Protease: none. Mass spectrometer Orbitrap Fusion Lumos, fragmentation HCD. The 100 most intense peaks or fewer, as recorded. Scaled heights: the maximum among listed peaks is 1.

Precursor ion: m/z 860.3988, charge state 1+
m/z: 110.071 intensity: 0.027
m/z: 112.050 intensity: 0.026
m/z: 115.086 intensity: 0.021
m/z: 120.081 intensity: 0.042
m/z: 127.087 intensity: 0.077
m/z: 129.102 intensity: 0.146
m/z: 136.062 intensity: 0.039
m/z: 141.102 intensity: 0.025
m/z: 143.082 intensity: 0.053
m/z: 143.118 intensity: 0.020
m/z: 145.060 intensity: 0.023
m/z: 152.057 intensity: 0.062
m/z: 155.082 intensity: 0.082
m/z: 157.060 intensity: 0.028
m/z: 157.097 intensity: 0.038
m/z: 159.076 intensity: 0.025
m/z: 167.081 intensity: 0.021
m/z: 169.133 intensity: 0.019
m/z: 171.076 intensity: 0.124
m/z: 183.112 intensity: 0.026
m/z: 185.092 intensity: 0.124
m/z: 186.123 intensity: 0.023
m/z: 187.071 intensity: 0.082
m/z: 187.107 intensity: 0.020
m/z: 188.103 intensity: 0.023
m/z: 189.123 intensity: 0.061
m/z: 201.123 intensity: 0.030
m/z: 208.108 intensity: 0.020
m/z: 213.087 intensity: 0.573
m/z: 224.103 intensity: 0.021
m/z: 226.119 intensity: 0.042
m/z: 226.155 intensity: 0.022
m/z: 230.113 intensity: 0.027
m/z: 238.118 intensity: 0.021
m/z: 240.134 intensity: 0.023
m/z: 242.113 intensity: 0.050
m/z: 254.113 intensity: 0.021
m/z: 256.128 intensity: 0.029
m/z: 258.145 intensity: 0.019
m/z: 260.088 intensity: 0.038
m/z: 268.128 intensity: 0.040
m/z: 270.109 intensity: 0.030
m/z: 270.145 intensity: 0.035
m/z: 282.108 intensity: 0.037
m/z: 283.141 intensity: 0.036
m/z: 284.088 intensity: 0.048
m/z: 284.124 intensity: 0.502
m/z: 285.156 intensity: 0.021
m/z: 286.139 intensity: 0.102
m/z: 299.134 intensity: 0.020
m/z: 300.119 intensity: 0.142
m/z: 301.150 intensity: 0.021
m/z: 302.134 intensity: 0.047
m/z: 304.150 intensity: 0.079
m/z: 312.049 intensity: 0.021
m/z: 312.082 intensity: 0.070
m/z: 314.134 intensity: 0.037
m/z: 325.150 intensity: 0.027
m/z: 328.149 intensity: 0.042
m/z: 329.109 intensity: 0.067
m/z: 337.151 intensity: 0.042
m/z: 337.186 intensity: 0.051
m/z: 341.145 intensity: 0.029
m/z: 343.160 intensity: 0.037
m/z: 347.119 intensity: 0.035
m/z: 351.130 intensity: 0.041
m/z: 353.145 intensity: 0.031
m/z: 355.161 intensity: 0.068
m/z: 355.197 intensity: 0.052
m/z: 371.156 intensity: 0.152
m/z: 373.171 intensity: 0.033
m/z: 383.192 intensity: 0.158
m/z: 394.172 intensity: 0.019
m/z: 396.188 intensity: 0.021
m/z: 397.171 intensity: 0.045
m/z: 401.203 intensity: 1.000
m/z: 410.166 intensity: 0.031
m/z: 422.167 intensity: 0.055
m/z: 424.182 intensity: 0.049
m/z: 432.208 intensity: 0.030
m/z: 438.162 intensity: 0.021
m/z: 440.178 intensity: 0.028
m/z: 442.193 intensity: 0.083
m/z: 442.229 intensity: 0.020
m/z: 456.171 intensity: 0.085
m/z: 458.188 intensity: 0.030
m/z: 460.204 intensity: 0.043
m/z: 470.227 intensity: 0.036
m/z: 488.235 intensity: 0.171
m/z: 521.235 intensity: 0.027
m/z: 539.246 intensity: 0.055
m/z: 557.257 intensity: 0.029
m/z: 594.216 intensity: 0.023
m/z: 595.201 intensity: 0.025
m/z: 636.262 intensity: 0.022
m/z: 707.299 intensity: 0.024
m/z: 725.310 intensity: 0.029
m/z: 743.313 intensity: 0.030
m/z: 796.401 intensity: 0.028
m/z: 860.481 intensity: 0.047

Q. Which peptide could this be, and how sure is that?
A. GDLSSPDAV
Reliability: 0.95

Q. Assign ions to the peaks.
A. 189.123 y2, 304.150 y3, 401.203 y4, 488.235 y5, 286.139 b3, 373.171 b4, 460.204 b5, 557.257 b6, 383.192 y4-H2O, 470.227 y5-H2O, 355.161 b4-H2O, 442.193 b5-H2O, 539.246 b6-H2O, 725.310 b8-H2O, 145.060 a2, 258.145 a3, 432.208 a5, 282.108 int SPD-H2O, 284.124 int PDA, 300.119 int SPD, 371.156 int SPDA

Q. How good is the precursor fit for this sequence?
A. Error -0.9 ppm vs. calculated m/z 860.3996.

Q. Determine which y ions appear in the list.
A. y2, y3, y4 and y5.

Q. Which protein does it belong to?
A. Hemoglobin subunit delta (HBD, P02042), residues 47 to 55.